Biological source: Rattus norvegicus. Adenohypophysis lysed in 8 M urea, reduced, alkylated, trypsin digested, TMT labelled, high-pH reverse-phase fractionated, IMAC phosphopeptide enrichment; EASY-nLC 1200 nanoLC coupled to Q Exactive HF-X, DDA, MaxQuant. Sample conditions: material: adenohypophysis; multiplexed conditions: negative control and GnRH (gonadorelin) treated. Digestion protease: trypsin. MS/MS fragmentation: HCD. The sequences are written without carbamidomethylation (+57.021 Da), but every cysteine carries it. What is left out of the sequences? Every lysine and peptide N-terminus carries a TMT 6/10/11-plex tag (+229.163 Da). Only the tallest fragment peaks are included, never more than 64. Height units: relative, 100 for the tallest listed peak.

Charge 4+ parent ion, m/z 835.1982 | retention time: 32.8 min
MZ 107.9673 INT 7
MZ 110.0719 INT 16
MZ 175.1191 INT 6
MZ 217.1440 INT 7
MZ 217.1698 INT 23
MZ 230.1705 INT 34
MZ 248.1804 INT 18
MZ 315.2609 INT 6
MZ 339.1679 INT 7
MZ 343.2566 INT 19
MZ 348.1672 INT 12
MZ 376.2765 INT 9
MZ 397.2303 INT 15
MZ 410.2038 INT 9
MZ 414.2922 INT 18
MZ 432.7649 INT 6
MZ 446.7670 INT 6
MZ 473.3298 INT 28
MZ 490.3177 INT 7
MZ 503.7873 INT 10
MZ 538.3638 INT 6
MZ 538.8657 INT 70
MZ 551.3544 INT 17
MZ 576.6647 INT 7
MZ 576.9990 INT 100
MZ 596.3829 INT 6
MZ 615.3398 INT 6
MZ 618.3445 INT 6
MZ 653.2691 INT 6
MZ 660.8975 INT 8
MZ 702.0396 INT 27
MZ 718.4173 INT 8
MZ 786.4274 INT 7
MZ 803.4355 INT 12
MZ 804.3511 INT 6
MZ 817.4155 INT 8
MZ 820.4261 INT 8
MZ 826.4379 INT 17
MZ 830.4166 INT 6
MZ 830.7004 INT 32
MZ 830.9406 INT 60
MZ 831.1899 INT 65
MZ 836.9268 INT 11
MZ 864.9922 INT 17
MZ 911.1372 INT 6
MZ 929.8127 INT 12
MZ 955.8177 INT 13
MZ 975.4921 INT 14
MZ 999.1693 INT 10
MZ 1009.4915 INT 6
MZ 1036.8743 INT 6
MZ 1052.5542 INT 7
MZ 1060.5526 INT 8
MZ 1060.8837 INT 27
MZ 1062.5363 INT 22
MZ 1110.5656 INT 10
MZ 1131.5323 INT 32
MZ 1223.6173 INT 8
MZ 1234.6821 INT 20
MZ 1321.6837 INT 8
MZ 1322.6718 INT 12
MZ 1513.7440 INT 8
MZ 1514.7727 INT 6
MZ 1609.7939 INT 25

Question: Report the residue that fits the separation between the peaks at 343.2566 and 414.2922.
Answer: Difference 71.0356, in line with alanine (A) (residue mass 71.0371).

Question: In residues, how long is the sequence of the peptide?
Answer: 23 residues.

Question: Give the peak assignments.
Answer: 577.00 y(10)+++; 538.87 y(5)++; 831.19 parent-NH3++++ isotope; 830.94 parent-NH3++++; 230.17 intact tag; 830.70 parent-H2O++++; 1131.53 b(18)++; 473.33 y(2); 702.04 y(13)+++; 1609.79 b(13); 1234.68 b(10); 343.26 b(1); 414.29 b(2); 551.35 b(3); 864.99 y(10)++; 110.07 imm. H; 397.23 b(6)++; 975.49 y(21)+++; 955.82 b(21)+++; 929.81 y(20)+++; 503.79 b(8)++; 999.17 y(22)+++; 376.28 y(1); 1223.62 y(16)++; 660.90 y(7)++; 718.42 y(8)++; 1052.55 y(13)++; 615.34 y(11)+++; 446.77 b(7)++; 596.38 y(6)++; 1009.49 b(16)++; 315.26 a(1)

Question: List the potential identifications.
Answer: LAHGGQVNLDMEDHRDEDFVKPK
Match probability: 99%
Could also be: nothing close

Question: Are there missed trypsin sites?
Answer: Yes, 1; the enzyme did not cut after R15.

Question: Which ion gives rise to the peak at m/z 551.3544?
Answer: The ion observed at m/z 551.3544 is b(3). It represents the first 3 residues (LAH), charge 1+.